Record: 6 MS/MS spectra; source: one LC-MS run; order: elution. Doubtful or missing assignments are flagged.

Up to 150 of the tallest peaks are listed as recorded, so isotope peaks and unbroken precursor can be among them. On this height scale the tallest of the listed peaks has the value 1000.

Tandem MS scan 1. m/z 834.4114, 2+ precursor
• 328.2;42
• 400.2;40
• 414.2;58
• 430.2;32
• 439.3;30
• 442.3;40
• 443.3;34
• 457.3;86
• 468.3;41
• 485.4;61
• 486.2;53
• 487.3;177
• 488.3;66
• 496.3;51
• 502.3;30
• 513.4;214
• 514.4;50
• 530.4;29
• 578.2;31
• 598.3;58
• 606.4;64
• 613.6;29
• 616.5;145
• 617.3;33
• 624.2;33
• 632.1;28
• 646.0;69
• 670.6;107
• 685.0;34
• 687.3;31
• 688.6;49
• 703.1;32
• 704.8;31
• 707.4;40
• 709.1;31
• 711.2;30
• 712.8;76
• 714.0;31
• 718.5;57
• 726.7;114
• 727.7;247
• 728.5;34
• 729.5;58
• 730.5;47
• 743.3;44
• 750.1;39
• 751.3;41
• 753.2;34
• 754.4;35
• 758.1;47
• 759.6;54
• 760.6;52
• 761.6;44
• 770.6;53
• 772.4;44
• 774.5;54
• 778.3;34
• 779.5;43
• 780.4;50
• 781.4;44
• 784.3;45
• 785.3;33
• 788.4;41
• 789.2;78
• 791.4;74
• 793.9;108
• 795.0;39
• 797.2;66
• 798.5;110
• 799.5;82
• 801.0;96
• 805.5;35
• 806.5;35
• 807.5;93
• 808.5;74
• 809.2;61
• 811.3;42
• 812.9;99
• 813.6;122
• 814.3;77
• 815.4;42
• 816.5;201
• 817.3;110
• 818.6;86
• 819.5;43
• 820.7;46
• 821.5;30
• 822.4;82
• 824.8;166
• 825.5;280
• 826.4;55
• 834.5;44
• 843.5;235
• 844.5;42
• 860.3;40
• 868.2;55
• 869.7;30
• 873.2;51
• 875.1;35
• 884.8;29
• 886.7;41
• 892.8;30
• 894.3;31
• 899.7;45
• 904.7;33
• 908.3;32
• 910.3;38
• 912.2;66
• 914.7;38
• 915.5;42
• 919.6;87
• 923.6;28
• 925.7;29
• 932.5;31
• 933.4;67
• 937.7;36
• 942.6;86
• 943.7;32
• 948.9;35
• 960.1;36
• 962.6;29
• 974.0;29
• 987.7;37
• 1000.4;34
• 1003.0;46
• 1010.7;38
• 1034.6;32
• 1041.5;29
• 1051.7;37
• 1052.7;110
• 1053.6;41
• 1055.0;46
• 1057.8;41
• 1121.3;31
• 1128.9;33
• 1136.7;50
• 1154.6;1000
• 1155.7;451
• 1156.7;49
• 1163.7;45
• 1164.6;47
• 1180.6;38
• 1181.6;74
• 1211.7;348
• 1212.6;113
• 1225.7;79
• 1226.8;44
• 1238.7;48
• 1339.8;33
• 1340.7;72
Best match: no reliable match

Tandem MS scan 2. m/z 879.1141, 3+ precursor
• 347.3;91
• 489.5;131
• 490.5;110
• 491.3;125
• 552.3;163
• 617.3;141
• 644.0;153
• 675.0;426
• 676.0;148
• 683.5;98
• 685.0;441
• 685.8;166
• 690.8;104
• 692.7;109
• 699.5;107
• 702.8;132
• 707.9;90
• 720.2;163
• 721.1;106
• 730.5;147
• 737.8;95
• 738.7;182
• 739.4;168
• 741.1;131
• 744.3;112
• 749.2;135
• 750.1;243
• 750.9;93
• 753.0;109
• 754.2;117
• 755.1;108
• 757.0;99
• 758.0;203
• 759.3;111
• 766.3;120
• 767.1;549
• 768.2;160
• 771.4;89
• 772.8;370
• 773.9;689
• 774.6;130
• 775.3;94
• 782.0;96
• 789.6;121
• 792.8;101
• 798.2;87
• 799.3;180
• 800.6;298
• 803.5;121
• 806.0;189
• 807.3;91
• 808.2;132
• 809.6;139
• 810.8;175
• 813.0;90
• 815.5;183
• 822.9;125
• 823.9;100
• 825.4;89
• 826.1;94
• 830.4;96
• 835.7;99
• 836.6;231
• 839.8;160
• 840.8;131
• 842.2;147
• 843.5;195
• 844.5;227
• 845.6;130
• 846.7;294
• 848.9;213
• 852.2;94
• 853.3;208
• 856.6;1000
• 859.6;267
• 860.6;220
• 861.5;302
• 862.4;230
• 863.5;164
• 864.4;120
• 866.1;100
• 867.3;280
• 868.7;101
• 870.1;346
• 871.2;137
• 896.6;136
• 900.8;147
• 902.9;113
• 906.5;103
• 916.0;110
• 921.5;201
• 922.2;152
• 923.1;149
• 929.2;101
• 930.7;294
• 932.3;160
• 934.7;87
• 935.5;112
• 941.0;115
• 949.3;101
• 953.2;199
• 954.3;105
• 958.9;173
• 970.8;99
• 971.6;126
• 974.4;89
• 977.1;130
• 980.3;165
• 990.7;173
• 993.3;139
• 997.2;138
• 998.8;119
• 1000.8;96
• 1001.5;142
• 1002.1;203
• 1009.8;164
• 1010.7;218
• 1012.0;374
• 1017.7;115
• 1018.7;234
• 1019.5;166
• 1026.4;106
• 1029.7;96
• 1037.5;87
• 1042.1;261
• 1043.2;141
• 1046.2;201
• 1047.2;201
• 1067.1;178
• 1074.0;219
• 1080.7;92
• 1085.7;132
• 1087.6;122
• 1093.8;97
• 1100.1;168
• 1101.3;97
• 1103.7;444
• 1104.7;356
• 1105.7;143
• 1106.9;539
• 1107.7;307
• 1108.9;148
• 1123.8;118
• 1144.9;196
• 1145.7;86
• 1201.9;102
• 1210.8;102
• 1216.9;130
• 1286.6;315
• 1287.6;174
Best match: LTESINQNKEEPFSSAEIQAALSK with an M+1 precursor
Confidence: 98%
Not ruled out: nothing close
Formula: C113H184N30O42
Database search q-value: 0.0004
Residues the ladder does not order: L1-T2, E3-I5, N6-E11, P12-S14, L22-K24
Ions assigned:
* 347.3 = y3
* 489.5 = y5
* 675.0 = y13^2
* 730.5 = y7
* 809.6 = b14^2
* 859.6 = y8
* 930.7 = y9
* 953.2 = b17^2
* 1009.8 = b18^2
* 1017.7 = y10
* 1046.2 = y19^2
* 1210.8 = y22^2
* 1286.6 = b11
* 1287.6 = b11 13C

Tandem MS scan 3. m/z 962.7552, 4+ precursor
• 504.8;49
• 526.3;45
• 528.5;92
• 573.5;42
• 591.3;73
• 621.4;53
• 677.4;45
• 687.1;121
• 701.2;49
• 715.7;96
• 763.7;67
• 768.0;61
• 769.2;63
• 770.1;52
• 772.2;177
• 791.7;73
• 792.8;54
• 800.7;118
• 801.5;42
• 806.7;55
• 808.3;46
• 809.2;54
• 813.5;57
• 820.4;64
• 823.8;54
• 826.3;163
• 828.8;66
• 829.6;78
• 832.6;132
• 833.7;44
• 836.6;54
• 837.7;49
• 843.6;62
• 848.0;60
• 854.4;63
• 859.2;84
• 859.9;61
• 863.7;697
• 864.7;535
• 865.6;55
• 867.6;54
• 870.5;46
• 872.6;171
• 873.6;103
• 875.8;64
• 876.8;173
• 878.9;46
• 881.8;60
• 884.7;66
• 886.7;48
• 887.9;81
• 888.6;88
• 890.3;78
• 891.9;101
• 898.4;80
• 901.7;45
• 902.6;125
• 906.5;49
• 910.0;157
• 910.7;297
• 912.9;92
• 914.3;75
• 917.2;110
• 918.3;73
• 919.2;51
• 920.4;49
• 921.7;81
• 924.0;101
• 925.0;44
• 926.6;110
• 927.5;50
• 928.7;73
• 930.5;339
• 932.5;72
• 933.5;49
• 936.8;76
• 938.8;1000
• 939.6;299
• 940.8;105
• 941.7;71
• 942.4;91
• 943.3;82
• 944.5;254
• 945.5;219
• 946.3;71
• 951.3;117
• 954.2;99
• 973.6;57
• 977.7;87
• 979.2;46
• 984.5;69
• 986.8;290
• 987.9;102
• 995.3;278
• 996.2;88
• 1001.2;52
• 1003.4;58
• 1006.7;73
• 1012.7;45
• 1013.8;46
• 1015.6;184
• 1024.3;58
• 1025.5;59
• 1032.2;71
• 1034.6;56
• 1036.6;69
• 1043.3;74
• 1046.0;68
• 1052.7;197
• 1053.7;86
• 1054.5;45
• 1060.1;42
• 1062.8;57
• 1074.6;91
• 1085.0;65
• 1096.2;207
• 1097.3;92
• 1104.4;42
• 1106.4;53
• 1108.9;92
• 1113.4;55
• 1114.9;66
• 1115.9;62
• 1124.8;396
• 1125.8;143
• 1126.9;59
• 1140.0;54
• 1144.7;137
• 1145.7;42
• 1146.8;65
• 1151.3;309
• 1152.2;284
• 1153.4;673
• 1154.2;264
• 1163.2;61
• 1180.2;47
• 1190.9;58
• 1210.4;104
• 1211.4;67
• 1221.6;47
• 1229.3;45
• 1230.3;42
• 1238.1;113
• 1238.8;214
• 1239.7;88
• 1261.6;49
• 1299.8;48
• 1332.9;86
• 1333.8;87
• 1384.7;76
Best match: GYTGKPITDVINIGIGGSDLGPLM(ox)VTEALKPYSSGGPR with an M+1 precursor
Confidence: 75%
Not ruled out: GYTGKPITDVINIGIGGSDLGP(ox)LMVTEALKPYSSGGPR with an M+1 precursor (10%)
Same sequence; the site is what is uncertain.
Ions assigned for the leading candidate:
* 687.1 = b13^2
* 772.2 = b15^2
* 800.7 = b16^2
* 820.4 = y8
* 863.7 = y26^3
* 872.6 = b18^2
* 910.0 = y17^2
* 938.8 = y18^2
* 977.7 = b20-18^2
* 986.8 = b20^2
* 995.3 = y19^2
* 1052.7 = y20^2
* 1096.2 = y21^2
* 1124.8 = y22^2
* 1153.4 = y23^2
* 1238.1 = y25^2
* 1261.6 = y12

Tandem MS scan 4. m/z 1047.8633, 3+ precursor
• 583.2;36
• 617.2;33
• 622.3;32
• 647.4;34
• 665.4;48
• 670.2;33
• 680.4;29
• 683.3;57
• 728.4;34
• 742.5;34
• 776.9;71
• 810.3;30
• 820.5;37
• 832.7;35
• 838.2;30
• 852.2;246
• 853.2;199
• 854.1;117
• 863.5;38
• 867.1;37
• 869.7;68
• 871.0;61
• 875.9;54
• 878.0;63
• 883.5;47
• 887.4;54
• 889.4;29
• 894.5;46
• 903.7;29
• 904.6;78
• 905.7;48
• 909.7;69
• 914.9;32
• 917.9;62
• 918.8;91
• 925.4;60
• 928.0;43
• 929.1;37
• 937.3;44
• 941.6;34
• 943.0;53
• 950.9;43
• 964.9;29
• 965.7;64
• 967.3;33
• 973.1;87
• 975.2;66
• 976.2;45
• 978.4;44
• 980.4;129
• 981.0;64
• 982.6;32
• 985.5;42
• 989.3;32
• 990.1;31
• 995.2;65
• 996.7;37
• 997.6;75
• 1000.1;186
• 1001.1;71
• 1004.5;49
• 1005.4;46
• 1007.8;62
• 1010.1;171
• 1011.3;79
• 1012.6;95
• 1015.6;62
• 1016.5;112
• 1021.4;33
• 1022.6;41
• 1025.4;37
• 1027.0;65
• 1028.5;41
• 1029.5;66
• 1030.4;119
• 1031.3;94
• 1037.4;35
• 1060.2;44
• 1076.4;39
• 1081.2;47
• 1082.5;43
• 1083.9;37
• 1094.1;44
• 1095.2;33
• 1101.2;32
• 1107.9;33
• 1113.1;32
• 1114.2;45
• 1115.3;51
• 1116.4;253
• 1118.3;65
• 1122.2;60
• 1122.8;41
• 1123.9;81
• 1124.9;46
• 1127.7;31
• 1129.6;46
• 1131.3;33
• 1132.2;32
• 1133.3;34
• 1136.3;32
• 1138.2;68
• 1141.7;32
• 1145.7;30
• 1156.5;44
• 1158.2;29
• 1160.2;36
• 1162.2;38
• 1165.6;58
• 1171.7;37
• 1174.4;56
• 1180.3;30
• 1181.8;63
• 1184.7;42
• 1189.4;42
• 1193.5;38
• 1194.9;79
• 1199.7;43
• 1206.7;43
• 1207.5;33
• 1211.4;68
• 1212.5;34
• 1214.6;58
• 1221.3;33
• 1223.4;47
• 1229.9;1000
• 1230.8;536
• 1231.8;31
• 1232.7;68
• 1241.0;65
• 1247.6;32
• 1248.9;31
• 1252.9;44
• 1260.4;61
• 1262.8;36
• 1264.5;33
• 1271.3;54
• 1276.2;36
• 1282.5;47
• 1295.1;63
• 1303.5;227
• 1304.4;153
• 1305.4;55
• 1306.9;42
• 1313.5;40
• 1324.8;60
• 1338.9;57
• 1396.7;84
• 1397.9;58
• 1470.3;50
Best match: TTFDAFPDQVAIQLNDTHPALAIPELM(ox)R with an M+1 precursor
Confidence: 30%
Not ruled out: TTFDAFPDQVAIQLNDTHP(ox)ALAIPELMR with an M+1 precursor (10%); TTFDAFPDQVAIQLNDTHPALAIP(ox)ELMR with an M+1 precursor (5%)
Same sequence; the site is what is uncertain.
Ions assigned for the leading candidate:
* 683.3 = b6
* 980.4 = y26^3
* 1010.1 = y18^2
* 1012.6 = y9-17
* 1123.9 = y20^2
* 1193.5 = b11
* 1229.9 = y22^2
* 1303.5 = y23^2
* 1396.7 = y25^2

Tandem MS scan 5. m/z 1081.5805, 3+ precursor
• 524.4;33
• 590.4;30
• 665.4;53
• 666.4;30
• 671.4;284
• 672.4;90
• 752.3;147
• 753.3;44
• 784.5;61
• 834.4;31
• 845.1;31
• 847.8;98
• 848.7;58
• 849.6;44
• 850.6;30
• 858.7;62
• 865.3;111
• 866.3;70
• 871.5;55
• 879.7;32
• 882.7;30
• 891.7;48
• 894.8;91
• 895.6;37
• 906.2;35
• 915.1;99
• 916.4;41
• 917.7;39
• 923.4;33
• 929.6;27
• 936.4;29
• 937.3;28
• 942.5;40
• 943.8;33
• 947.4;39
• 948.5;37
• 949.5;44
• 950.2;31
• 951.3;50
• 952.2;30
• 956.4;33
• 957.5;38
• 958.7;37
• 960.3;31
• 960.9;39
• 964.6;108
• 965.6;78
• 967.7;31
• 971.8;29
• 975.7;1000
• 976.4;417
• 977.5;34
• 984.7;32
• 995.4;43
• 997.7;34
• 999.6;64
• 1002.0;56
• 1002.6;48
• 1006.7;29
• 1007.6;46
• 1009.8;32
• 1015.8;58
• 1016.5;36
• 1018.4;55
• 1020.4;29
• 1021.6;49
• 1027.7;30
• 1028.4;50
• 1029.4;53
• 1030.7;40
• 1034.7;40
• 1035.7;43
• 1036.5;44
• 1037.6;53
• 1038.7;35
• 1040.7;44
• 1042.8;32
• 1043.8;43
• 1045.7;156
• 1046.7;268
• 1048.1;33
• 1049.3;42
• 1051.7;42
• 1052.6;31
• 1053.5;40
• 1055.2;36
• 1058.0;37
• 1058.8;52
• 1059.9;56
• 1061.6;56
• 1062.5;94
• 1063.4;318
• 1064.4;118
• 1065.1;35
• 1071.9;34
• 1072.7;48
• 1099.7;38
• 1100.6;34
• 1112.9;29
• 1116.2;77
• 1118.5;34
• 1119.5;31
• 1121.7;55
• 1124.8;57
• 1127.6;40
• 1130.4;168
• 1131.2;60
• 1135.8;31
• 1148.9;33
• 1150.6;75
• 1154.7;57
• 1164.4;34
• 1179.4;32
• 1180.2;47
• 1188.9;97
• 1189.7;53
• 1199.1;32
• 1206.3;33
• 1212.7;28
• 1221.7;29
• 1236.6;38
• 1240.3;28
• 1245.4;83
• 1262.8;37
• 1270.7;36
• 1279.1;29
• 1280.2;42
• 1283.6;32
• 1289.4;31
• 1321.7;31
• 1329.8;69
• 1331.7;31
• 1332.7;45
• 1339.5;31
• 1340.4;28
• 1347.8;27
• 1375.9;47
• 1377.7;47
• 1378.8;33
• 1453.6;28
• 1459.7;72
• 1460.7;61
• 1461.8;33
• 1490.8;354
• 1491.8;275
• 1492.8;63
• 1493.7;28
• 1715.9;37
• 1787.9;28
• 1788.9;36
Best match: not identified

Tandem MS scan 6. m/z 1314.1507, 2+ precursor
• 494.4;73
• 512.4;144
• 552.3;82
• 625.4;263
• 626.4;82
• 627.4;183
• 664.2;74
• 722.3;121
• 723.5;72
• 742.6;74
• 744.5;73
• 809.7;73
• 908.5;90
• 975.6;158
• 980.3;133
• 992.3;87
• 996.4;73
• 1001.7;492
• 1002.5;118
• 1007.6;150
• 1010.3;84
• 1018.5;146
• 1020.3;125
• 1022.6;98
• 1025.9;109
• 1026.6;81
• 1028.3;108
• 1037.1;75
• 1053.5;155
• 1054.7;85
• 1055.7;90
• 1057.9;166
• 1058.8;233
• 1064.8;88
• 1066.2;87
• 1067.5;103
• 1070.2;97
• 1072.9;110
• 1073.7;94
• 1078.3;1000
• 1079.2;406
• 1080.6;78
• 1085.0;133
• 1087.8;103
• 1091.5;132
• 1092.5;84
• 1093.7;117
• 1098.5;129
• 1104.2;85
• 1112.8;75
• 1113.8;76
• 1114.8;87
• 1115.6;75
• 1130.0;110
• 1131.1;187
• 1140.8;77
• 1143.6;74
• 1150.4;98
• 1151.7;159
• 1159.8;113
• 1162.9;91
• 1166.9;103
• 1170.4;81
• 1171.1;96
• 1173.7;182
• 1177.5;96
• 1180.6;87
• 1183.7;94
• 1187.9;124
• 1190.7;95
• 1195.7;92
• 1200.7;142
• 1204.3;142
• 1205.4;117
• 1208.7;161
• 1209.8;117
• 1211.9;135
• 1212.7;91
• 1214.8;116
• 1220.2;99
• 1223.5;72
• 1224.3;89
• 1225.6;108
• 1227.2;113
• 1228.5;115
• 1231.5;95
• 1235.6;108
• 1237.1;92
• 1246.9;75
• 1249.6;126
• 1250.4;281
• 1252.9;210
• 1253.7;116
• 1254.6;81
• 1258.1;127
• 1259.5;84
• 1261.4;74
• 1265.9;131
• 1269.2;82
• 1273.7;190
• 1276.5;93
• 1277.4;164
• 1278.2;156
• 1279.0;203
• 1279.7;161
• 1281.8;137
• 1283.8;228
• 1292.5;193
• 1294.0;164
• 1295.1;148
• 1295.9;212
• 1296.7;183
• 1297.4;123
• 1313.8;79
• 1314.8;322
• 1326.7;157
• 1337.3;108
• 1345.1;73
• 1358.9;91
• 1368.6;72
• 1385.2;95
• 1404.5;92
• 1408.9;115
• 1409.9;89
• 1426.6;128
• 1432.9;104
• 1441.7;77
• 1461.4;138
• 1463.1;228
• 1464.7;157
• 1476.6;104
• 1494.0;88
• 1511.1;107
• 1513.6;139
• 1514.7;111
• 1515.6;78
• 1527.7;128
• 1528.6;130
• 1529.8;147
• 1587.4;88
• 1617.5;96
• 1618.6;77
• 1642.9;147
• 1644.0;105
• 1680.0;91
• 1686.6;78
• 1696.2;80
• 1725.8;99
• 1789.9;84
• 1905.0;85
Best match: LDLVAIPDFESGAM(ox)ENWGLITYR with an M+1 precursor
Confidence: 85%
Not ruled out: nothing close
Formula: C119H180N28O37S
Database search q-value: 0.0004
Residues the ladder does not order: L1-V4, P7-D8, G12-M14, W17-L19, I20-R23
Ions assigned:
* 494.4 = b5-18
* 512.4 = b5
* 552.3 = y4
* 625.4 = b6
* 626.4 = b6 13C
* 722.3 = y6 or b7
* 908.5 = y7
* 1001.7 = y17^2
* 1022.6 = y8
* 1093.7 = y19^2
* 1113.8 = b10
* 1151.7 = y9
* 1200.7 = b11
* 1426.6 = y12
* 1513.6 = y13
* 1514.7 = y13 13C
* 1642.9 = y14
* 1644.0 = y14 13C
* 1789.9 = y15
* 1905.0 = b17 or y16

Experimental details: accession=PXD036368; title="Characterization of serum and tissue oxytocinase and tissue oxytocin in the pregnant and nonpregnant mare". Material from Equus caballus was analysed. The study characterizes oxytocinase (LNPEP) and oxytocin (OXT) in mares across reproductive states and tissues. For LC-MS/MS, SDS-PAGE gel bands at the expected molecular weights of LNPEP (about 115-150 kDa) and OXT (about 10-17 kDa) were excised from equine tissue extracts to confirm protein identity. Tissue homogenized in RIPA buffer, SDS-PAGE, gel bands excised, in-gel trypsin digestion; nanoLC on PepMap C18 with a 60 min gradient, Orbitrap Fusion positive mode, DDA with CID ion-trap MS/MS. The protease used was trypsin. Tandem mass spectra were obtained on Orbitrap Fusion. The fragment scans are low resolution (about ±0.5 m/z).